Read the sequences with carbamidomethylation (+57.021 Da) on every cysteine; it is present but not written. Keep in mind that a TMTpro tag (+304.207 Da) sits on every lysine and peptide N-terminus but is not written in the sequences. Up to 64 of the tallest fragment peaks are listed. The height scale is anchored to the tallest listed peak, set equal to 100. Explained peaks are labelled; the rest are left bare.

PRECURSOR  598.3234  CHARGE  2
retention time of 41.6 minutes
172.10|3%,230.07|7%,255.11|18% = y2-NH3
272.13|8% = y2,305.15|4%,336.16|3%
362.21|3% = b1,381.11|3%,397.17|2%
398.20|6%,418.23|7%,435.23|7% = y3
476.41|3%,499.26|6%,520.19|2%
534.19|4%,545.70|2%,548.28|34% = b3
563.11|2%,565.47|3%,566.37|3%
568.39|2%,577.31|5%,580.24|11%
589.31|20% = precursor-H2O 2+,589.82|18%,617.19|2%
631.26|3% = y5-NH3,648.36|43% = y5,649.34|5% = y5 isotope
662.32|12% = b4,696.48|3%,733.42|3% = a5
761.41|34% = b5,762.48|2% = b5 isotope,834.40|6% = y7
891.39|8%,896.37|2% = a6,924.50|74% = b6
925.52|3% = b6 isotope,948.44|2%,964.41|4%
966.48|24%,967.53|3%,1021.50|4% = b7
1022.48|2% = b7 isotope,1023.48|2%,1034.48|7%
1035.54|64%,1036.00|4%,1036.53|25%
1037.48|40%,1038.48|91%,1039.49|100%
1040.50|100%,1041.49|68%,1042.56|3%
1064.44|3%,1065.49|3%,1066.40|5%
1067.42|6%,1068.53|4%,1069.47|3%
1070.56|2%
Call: GGENVYPR, probability 0.99
Chemical formula: C46[13C]7H83N13[15N]2O16; Bond coverage: 6 of 7

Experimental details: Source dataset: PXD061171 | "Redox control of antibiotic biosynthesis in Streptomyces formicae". Species of origin: Streptomyces formicae. Experimental condition: material: whole-cell biomass; medium: SFM agar; time: 5 days growth. Proteins were proteolysed with trypsin. Mass spectrometer: Orbitrap Eclipse. Fragmentation method: CID. Fragment m/z values are accurate only to about 0.5.